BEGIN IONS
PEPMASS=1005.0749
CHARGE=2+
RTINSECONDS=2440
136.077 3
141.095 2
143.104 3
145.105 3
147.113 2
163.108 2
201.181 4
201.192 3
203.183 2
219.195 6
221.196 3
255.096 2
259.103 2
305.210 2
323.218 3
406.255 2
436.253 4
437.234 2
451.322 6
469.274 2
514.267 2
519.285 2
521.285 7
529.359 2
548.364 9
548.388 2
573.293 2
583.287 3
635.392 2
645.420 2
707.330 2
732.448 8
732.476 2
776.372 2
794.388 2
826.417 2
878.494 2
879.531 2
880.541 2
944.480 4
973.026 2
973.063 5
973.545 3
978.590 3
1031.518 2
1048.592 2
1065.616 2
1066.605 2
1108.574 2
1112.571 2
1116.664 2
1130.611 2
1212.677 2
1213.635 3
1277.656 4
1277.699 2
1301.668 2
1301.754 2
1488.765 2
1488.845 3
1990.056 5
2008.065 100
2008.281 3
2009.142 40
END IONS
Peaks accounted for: y1 +K(+304.21) 451.322, y2 +P 548.364, y3 +S 635.392, y4 +P 732.448, y5 +F 879.531, y6 +V 978.590, y7 +S 1065.616, y8 +F 1212.677, b1 +(+304.21)-M 436.253, b2 +M(+15.99) 583.287, b5 +LTF 944.480, b6 +S 1031.518, b7 +V 1130.611, b8 +F 1277.656, y7-NH3 1048.592, b2-CH4SO 519.285, b7-H2O 1112.571, whole tag 305.210, y5 M+1 880.541
Candidate sequences:
* (+304.21)-MM(+15.99)LTFSVFPSPK(+304.21)	90%
* (+304.21)-M(+15.99)MLTFSVFPSPK(+304.21)	5%
Mods: an iTRAQ 8-plex tag on the N-terminus, oxidation on M2 and an iTRAQ 8-plex tag on K12 | Theoretical neutral mass: 2008.0987 Da | Error: +18.2 ppm | Share of listed intensity explained: 20% | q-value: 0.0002 | Stretches of unproven order: L3-T4

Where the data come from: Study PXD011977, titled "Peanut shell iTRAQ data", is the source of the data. Sample: Arachis hypogaea. Experimental condition: run type: fraction series; material: shell; extract: high-pH reversed-phase peptide fraction; itraq channels: mixed treatment conditions. Digestion protease: trypsin. For these measurements the instrument was TripleTOF 5600.